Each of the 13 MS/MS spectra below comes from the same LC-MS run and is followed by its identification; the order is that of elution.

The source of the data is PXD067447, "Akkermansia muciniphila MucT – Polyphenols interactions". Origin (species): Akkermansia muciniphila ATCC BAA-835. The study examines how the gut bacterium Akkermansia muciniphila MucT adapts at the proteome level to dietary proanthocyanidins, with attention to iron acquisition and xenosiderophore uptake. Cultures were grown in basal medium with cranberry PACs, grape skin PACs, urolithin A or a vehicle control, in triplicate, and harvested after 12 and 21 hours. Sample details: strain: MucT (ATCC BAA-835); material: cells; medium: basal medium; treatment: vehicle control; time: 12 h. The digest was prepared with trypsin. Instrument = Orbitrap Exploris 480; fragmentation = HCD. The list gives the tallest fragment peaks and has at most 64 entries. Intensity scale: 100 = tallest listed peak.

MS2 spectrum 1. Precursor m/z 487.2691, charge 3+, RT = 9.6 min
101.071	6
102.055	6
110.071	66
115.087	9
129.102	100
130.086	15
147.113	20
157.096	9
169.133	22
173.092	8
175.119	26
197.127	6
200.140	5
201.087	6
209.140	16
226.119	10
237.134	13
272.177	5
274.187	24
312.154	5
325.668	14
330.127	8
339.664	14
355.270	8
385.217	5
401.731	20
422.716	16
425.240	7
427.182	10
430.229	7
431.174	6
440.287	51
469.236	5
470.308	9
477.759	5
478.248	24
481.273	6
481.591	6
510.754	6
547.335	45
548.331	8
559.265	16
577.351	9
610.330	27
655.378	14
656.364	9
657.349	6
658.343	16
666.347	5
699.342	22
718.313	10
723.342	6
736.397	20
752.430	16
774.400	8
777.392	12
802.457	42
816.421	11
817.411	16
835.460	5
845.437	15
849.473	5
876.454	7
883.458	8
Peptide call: KTAEEVPQHPPVK
Estimated confidence: 0.99
Monoisotopic mass: 1458.7831 Da
Error: +1.6 ppm
Backbone bonds with an ion: 7 of 12
Annotation: 147.113 is y1, 440.287 is y4, 577.351 is y5, 802.457 is y7, 401.731 is y7(2+), 666.347 is y12(2+), 430.229 is b4, 559.265 is b5, 658.343 is b6, 883.458 is b8, 510.754 is b9(2+), 657.349 is b12(2+), 129.102 is y1-18, 130.086 is y1-17, 481.273 is p-18(3+), 481.591 is p-17(3+), 330.127 is int(AEE), 431.174 is int(TAEE), 101.071 is imm(Q), 102.055 is imm(E), 110.071 is imm(H)

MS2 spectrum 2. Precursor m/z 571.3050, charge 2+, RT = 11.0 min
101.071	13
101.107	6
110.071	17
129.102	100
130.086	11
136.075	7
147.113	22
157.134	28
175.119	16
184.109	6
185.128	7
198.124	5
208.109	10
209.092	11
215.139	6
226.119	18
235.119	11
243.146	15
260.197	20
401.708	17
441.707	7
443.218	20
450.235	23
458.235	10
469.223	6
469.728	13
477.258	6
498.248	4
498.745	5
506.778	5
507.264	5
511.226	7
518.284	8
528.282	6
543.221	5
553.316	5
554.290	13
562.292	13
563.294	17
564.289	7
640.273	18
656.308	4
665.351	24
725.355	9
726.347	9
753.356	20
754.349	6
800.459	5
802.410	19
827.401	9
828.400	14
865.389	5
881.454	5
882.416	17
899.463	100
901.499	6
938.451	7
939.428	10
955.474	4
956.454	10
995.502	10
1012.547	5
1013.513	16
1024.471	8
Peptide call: KNPHFEELK
Estimated confidence: 0.99
Monoisotopic mass: 1140.5928 Da
Error: +2.4 ppm
Backbone bonds with an ion: 7 of 8
Annotation: 147.113 is y1, 260.197 is y2, 518.284 is y4, 665.351 is y5, 802.410 is y6, 401.708 is y6(2+), 899.463 is y7, 450.235 is y7(2+), 1013.513 is y8, 507.264 is y8(2+), 243.146 is b2, 477.258 is b4, 882.416 is b7, 441.707 is b7(2+), 995.502 is b8, 498.248 is b8(2+), 129.102 is y1-18, 130.086 is y1-17, 881.454 is y7-18, 498.745 is y8-17(2+), 226.119 is b2-17, 865.389 is b7-17, 101.107 is a1, 562.292 is p-18(2+), 235.119 is int(PH), 543.221 is int(HFEE), 640.273 is int(PHFEE), 753.356 is int(PHFEEL), 110.071 is imm(H)

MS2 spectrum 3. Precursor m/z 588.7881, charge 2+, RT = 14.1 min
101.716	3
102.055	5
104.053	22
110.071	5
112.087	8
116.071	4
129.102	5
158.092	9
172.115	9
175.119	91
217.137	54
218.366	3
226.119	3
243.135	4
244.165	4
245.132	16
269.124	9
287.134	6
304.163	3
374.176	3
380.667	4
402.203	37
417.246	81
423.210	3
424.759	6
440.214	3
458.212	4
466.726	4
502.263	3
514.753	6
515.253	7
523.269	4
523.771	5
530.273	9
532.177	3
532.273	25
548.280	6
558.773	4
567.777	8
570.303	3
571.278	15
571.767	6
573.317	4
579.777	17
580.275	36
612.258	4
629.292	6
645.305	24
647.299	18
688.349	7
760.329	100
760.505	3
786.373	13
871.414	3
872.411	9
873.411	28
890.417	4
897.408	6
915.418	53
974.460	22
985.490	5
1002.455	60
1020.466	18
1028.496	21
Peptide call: MLERDDLER
Estimated confidence: 0.99
Monoisotopic mass: 1175.5605 Da
Error: +1.0 ppm
Backbone bonds with an ion: 8 of 8
Annotation: 175.119 is y1, 304.163 is y2, 417.246 is y3, 532.273 is y4, 647.299 is y5, 402.203 is y6(2+), 466.726 is y7(2+), 523.269 is y8(2+), 245.132 is b2, 374.176 is b3, 530.273 is b4, 645.305 is b5, 760.329 is b6, 380.667 is b6(2+), 873.411 is b7, 1002.455 is b8, 158.092 is y1-17, 287.134 is y2-17, 629.292 is y5-18, 786.373 is y6-17, 915.418 is y7-17, 458.212 is y7-17(2+), 1028.496 is y8-17, 514.753 is y8-17(2+), 217.137 is a2, 974.460 is a8, 579.777 is p-18(2+), 580.275 is p-17(2+), 243.135 is int(LE), 102.055 is imm(E), 104.053 is imm(M), 112.087 is imm(R-17), 515.253 is y8-17(2+) isotope, 523.771 is y8(2+) isotope

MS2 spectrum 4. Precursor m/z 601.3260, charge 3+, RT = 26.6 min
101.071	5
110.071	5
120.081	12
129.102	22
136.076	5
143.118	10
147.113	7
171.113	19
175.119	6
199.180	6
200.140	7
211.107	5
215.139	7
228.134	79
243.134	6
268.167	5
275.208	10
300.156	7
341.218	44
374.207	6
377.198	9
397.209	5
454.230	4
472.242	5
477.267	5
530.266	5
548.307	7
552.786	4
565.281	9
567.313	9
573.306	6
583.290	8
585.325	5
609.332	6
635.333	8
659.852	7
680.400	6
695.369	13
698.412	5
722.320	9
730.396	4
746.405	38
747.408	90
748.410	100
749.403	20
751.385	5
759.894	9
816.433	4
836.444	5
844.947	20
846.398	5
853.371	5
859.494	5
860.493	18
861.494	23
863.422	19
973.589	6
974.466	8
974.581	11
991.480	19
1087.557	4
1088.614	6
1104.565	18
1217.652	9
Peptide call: IGLEATLLQNNSASDKK
Estimated confidence: 0.99
Monoisotopic mass: 1800.9581 Da
Error: -1.1 ppm
Backbone bonds with an ion: 14 of 16
Annotation: 147.113 is y1, 275.208 is y2, 477.267 is y4, 548.307 is y5, 635.333 is y6, 863.422 is y8, 991.480 is y9, 1104.565 is y10, 552.786 is y10(2+), 1217.652 is y11, 609.332 is y11(2+), 659.852 is y12(2+), 695.369 is y13(2+), 759.894 is y14(2+), 816.433 is y15(2+), 844.947 is y16(2+), 171.113 is b2, 585.325 is b6, 698.412 is b7, 129.102 is y1-18, 846.398 is y8-17, 751.385 is y14-17(2+), 567.313 is b6-18, 680.400 is b7-18, 143.118 is a2, 300.156 is int(GLE), 101.071 is imm(Q)

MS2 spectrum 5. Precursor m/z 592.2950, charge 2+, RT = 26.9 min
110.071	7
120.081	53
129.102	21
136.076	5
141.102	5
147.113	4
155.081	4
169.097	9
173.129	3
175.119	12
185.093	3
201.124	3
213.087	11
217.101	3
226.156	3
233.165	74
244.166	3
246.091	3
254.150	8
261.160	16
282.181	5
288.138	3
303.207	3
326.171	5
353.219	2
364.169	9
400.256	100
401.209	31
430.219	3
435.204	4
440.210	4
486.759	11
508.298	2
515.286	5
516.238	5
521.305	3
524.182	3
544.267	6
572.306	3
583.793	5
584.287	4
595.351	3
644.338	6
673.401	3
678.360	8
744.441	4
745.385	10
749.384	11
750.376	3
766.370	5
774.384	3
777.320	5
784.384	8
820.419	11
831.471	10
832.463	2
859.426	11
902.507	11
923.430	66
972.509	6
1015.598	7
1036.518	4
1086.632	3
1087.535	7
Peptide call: FICAAYDPGVK
Estimated confidence: 0.99
Monoisotopic mass: 1182.5743 Da
Error: +0.9 ppm
Backbone bonds with an ion: 8 of 10
Annotation: 147.113 is y1, 303.207 is y3, 400.256 is y4, 515.286 is y5, 749.384 is y7, 820.419 is y8, 923.430 is y9, 1036.518 is y10, 261.160 is b2, 364.169 is b3, 435.204 is b4, 129.102 is y1-18, 233.165 is a2, 155.081 is int(PG), 185.093 is int(DP-28), 213.087 is int(DP), 217.101 is int(IC), 246.091 is int(CAA), 254.150 is int(PGV), 288.138 is int(ICA), 120.081 is imm(F), 136.076 is imm(Y)

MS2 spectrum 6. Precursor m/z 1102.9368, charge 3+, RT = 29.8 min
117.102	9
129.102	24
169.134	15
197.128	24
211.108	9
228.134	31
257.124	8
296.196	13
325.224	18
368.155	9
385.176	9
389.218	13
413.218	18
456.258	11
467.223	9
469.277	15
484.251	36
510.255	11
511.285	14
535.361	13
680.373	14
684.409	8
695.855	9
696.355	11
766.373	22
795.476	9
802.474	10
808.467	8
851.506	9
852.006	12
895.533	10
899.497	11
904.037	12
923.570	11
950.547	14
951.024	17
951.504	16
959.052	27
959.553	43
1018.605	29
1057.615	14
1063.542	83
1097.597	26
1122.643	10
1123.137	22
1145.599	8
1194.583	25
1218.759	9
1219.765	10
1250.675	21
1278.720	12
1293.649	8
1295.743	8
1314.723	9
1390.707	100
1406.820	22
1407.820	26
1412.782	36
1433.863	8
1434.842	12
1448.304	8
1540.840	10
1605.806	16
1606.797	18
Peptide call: VQGQAPVKPLPYKPVVSQPVMPSIGAQSFEK
Estimated confidence: 0.99
Monoisotopic mass: 3305.7846 Da
Error: +1.2 ppm
Backbone bonds with an ion: 15 of 30
Annotation: 510.255 is y4, 766.373 is y7, 1063.542 is y10, 1194.583 is y11, 1293.649 is y12, 1390.707 is y13, 695.855 is y13(2+), 1605.806 is y15, 228.134 is b2, 413.218 is b4, 484.251 is b5, 680.373 is b7, 808.467 is b8, 1018.605 is b10, 1278.720 is b12, 1406.820 is b13, 851.506 is b16(2+), 959.052 is b18(2+), 1122.643 is b21(2+), 129.102 is y1-18, 211.108 is b2-17, 467.223 is b5-17, 950.547 is b18-17(2+), 456.258 is a5, 169.134 is int(PV-28), 197.128 is int(PV), 257.124 is int(GQA), 296.196 is int(PVV), 325.224 is int(PVK), 389.218 is int(PYK), 511.285 is int(PVVSQ), 535.361 is int(PVKPL), 684.409 is int(PYKPVV), 696.355 is y13(2+) isotope, 852.006 is b16(2+) isotope, 959.553 is b18(2+) isotope, 1123.137 is b21(2+) isotope, 1407.820 is b13 isotope, 1606.797 is y15 isotope

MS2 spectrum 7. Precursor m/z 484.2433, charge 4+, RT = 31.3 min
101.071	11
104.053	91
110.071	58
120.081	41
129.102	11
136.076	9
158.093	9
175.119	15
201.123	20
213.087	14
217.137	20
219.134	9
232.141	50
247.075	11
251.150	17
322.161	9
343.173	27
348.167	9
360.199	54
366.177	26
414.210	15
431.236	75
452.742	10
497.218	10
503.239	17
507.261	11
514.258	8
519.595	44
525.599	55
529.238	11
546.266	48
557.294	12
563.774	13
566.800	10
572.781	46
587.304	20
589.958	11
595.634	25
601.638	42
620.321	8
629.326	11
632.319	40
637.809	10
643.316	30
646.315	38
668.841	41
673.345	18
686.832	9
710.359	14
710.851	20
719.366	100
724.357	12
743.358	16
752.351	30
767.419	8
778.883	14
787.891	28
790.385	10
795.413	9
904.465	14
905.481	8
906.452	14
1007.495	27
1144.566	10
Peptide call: MDLHTYLRNFPDAQGR
Estimated confidence: 0.90
Monoisotopic mass: 1932.9265 Da
Error: +9.1 ppm
Backbone bonds with an ion: 13 of 15
Annotation: 175.119 is y1, 232.141 is y2, 360.199 is y3, 431.236 is y4, 546.266 is y5, 643.316 is y6, 322.161 is y6(2+), 790.385 is y7, 587.304 is y10(2+), 668.841 is y11(2+), 719.366 is y12(2+), 787.891 is y13(2+), 525.599 is y13(3+), 601.638 is y15(3+), 247.075 is b2, 497.218 is b4, 1144.566 is b9, 572.781 is b9(2+), 646.315 is b10(2+), 752.351 is b12(2+), 158.093 is y1-17, 343.173 is y3-17, 414.210 is y4-17, 529.238 is y5-17, 710.359 is y12-18(2+), 710.851 is y12-17(2+), 563.774 is b9-18(2+), 637.809 is b10-17(2+), 213.087 is int(PD), 251.150 is int(LH), 366.177 is int(DLH), 101.071 is imm(Q), 104.053 is imm(M), 110.071 is imm(H), 120.081 is imm(F), 136.076 is imm(Y)

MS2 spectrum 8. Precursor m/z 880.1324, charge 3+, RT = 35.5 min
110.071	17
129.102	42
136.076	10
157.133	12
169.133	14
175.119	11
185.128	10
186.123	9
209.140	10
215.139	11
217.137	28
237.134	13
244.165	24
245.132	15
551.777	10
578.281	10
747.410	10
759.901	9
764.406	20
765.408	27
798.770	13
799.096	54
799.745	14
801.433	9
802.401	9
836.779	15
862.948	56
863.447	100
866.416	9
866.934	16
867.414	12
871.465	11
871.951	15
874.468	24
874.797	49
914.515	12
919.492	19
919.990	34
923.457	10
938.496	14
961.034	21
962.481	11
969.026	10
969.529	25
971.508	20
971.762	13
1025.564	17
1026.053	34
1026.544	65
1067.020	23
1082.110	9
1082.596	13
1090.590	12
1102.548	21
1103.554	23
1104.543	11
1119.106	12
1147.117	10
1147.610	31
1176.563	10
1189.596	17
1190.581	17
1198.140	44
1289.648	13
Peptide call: MLTGGKNVIPHAVRDVADAAAAFSAR
Estimated confidence: 0.90
Monoisotopic mass: 2637.3809 Da
Error: -2.1 ppm
Backbone bonds with an ion: 8 of 25
Annotation: 175.119 is y1, 764.406 is y8, 862.948 is y17(2+), 919.492 is y18(2+), 969.026 is y19(2+), 1026.053 is y20(2+), 1147.117 is y23(2+), 245.132 is b2, 801.433 is b8, 914.515 is b9, 217.137 is a2, 874.468 is p-17(3+), 110.071 is imm(H), 863.447 is y17(2+) isotope, 874.797 is p-17(3+) isotope, 919.990 is y18(2+) isotope

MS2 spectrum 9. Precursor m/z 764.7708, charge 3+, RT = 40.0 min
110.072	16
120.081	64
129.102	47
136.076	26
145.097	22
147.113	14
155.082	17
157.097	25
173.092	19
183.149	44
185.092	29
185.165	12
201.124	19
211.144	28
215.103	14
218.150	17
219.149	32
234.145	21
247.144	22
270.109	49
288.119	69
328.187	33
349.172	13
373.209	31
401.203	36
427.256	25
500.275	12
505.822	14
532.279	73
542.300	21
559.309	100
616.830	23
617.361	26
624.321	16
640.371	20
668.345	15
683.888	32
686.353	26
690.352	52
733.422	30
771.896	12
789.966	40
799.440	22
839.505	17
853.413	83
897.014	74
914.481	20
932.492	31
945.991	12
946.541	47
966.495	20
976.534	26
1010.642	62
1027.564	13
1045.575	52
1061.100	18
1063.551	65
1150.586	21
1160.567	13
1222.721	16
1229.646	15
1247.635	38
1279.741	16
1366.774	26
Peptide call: ATDLVDVIVSGPDPKLVQNIAK
Estimated confidence: 0.99
Monoisotopic mass: 2291.2737 Da
Error: +7.4 ppm
Backbone bonds with an ion: 13 of 21
Annotation: 147.113 is y1, 218.150 is y2, 1010.642 is y9, 505.822 is y9(2+), 1222.721 is y11, 1279.741 is y12, 640.371 is y12(2+), 1366.774 is y13, 683.888 is y13(2+), 733.422 is y14(2+), 789.966 is y15(2+), 839.505 is y16(2+), 897.014 is y17(2+), 946.541 is y18(2+), 173.092 is b2, 288.119 is b3, 401.203 is b4, 500.275 is b5, 129.102 is y1-18, 201.124 is y2-17, 155.082 is b2-18, 270.109 is b3-18, 145.097 is a2, 373.209 is a4, 328.187 is int(DLV), 427.256 is int(LVDV)
Probably co-isolated: FVLKEPMSLPSPIYMPIDSK (3+), giving 234.145 is y2, 247.144 is b2, 349.172 is y3, 559.309 is y5, 690.352 is y6, 853.413 is y7, 932.492 is b8, 966.495 is y8, 1045.575 is b9, 1063.551 is y9, 1150.586 is y10, 1247.635 is y11

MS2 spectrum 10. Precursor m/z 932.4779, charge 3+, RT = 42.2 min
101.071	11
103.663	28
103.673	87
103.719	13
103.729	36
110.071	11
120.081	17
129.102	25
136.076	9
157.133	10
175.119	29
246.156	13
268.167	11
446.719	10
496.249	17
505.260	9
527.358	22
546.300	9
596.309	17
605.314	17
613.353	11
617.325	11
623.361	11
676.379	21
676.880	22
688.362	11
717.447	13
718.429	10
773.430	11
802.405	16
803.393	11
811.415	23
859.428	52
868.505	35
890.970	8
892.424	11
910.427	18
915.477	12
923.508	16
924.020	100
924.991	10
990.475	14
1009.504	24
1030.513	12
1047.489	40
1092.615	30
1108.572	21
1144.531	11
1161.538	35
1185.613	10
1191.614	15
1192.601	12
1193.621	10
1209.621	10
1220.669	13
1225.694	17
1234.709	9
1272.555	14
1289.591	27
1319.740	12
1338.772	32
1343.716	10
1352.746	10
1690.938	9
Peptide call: ALPPLMGPDTTVVTLQNGMGNAEEIAR
Estimated confidence: 0.90
Monoisotopic mass: 2794.3994 Da
Error: +4.5 ppm
Backbone bonds with an ion: 12 of 26
Annotation: 175.119 is y1, 246.156 is y2, 617.325 is y5, 688.362 is y6, 802.405 is y7, 859.428 is y8, 990.475 is y9, 1047.489 is y10, 1161.538 is y11, 1289.591 is y12, 623.361 is b6, 1193.621 is b12, 1272.555 is y12-17, 157.133 is a2, 101.071 is imm(Q)
Probably co-isolated: EFIRVQPIGGFVFLSR (2+), giving 546.300 is b4, 773.430 is b6, 1092.615 is y10, 1319.740 is y12, 1690.938 is b15

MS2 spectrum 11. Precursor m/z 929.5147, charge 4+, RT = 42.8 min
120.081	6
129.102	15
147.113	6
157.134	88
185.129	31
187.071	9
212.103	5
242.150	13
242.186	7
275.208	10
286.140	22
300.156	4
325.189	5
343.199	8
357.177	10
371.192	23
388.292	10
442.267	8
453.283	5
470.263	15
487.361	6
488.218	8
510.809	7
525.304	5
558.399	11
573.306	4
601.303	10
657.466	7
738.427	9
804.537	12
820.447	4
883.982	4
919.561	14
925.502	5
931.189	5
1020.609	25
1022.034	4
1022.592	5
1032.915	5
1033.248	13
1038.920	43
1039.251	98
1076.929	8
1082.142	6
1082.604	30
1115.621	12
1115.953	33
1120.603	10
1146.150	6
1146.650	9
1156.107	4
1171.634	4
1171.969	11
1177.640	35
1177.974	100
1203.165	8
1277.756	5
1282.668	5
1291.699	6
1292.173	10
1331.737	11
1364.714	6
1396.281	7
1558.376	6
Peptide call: AIGEVMPNLKGSLNGASFRVPTPTGSLTDFVAVLKK
Estimated confidence: 0.99
Monoisotopic mass: 3714.0179 Da
Error: +3.2 ppm
Backbone bonds with an ion: 19 of 35
Annotation: 147.113 is y1, 275.208 is y2, 388.292 is y3, 487.361 is y4, 558.399 is y5, 657.466 is y6, 804.537 is y7, 919.561 is y8, 1020.609 is y9, 510.809 is y9(2+), 1277.756 is y12, 738.427 is y14(2+), 1146.150 is y22(2+), 1203.165 is y23(2+), 1331.737 is y26(2+), 1038.920 is y30(3+), 1082.604 is y31(3+), 1115.621 is y32(3+), 1177.640 is y34(3+), 185.129 is b2, 242.150 is b3, 371.192 is b4, 470.263 is b5, 601.303 is b6, 1120.603 is b22(2+), 129.102 is y1-18, 1282.668 is b26-18(2+), 157.134 is a2, 343.199 is a4, 442.267 is a5, 573.306 is a6, 187.071 is int(GE), 212.103 is int(PN), 242.186 is int(LK), 286.140 is int(GEV), 300.156 is int(IGE), 325.189 is int(PNL), 357.177 is int(TPTG), 453.283 is int(PNLK), 120.081 is imm(F), 1039.251 is y30(3+) isotope, 1115.953 is y32(3+) isotope, 1146.650 is y22(2+) isotope, 1177.974 is y34(3+) isotope

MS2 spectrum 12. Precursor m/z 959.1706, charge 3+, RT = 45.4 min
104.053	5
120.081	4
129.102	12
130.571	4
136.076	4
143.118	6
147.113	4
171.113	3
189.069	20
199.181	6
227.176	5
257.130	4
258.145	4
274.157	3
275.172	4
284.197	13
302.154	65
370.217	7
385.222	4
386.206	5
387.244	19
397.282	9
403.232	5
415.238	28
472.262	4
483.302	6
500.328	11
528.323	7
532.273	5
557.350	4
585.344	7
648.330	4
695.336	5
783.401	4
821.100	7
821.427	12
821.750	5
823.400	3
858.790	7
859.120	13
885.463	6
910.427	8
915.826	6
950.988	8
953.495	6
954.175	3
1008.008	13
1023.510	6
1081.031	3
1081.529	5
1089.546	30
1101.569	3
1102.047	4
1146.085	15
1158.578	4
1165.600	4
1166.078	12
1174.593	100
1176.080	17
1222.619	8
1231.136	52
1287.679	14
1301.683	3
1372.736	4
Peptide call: MGLLLGLYNMGKYREILSQYEQQK
Estimated confidence: 0.99
Monoisotopic mass: 2874.4772 Da
Error: +4.4 ppm
Backbone bonds with an ion: 18 of 23
Annotation: 147.113 is y1, 275.172 is y2, 403.232 is y3, 532.273 is y4, 695.336 is y5, 823.400 is y6, 910.427 is y7, 1023.510 is y8, 885.463 is y14(2+), 950.988 is y15(2+), 1008.008 is y16(2+), 1089.546 is y17(2+), 1146.085 is y18(2+), 1174.593 is y19(2+), 1231.136 is y20(2+), 1287.679 is y21(2+), 858.790 is y21(3+), 1372.736 is y23(2+), 189.069 is b2, 302.154 is b3, 415.238 is b4, 528.323 is b5, 585.344 is b6, 129.102 is y1-18, 258.145 is y2-17, 385.222 is y3-18, 386.206 is y3-17, 1081.031 is y17-17(2+), 1165.600 is y19-18(2+), 1166.078 is y19-17(2+), 1222.619 is y20-17(2+), 274.157 is a3, 387.244 is a4, 500.328 is a5, 557.350 is a6, 953.495 is p-17(3+), 143.118 is int(GL-28), 171.113 is int(GL), 199.181 is int(LL-28), 227.176 is int(LL), 284.197 is int(GLL), 397.282 is int(GLLL), 104.053 is imm(M), 136.076 is imm(Y), 859.120 is y21(3+) isotope, 1081.529 is y17-17(2+) isotope

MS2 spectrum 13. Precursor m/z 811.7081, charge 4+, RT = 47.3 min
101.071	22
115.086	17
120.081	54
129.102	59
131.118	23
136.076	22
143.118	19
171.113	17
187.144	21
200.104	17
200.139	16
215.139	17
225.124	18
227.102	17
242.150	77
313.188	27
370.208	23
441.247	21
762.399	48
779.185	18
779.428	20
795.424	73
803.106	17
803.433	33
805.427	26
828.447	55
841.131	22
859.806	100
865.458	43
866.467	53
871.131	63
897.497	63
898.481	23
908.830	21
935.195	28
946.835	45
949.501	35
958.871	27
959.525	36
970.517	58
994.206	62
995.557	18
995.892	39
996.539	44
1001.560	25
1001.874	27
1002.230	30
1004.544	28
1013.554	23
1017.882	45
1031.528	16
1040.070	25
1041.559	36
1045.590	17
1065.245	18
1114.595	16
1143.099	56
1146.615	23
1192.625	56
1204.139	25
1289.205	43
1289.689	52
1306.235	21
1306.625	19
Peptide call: IQQALLGLDSDESVKKNSFAILQGLMRLR
Estimated confidence: 0.90
Monoisotopic mass: 3242.7809 Da
Error: +6.9 ppm
Backbone bonds with an ion: 8 of 28
Annotation: 1045.590 is y18(2+), 1146.615 is y20(2+), 1204.139 is y21(2+), 803.106 is y21(3+), 1289.205 is y23(2+), 859.806 is y23(3+), 897.497 is y24(3+), 935.195 is y25(3+), 958.871 is y26(3+), 1001.560 is y27(3+), 242.150 is b2, 370.208 is b3, 441.247 is b4, 225.124 is b2-17, 313.188 is int(QAL), 101.071 is imm(Q), 120.081 is imm(F), 803.433 is y21(3+) isotope